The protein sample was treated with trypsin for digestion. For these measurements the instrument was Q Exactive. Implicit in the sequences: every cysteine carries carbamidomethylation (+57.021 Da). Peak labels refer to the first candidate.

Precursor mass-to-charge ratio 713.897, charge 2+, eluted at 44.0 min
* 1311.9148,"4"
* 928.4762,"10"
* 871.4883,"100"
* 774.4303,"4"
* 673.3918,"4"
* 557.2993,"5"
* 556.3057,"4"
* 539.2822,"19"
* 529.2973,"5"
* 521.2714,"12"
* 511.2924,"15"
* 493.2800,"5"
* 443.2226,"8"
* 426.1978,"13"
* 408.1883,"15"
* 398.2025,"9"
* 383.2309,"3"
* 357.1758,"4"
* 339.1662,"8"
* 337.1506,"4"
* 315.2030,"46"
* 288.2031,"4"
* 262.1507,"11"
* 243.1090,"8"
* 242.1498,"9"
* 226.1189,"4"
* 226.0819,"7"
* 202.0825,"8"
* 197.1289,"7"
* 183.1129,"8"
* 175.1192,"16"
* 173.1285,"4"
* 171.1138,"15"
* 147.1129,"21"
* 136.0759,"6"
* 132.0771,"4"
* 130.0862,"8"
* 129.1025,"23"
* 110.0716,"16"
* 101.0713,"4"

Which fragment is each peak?
147.1129 (y1) | 315.2030 (y3) | 673.3918 (y7) | 774.4303 (y8) | 871.4883 (y9) | 171.1138 (b2) | 242.1498 (b3) | 443.2226 (b5) | 556.3057 (b6) | 129.1025 (y1-18) | 130.0862 (y1-17) | 426.1978 (b5-17) | 539.2822 (b6-17) | 202.0825 (SN internal) | 357.1758 (PTGT internal)

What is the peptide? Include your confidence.
LGASNLPTGTSLPAK (confidence 99%)

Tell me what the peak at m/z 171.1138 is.
The signal at m/z 171.1138 corresponds to b2, namely the first 2 residues (LG), charge 1+.

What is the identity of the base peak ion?
m/z 871.4883 is due to y9, that is, the last 9 residues (PTGTSLPAK), charge 1+.